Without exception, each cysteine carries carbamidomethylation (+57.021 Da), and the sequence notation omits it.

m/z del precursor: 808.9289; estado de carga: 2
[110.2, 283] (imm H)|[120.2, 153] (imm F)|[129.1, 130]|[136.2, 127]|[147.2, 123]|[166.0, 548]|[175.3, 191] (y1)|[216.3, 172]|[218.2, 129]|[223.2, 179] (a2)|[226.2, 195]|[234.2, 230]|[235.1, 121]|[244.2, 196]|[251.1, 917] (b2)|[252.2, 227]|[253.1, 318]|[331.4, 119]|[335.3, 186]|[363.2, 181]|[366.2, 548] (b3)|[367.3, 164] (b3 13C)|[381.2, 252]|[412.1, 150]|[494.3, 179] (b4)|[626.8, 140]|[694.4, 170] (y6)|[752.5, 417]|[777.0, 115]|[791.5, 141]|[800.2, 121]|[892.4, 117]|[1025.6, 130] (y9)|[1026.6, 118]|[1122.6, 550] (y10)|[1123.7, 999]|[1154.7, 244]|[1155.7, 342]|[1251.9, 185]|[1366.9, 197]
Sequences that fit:
1. IHDKPTTEAITSFR isolated at M+1, 90%
Mods: none
Monoisotopic mass: 1614.8366 Da
Bonds covered: 6 of 13
Neutral mass: 1615.843 Da (M+1 peak)

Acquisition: The biological source of the sample is Salmonella phage SPN3US. Experimental condition: material: cells; medium: M9CA medium with glucose. Proteolysis: trypsin. The peptides were measured on Orbitrap Fusion Lumos. Fragment tolerance: 0.5 m/z.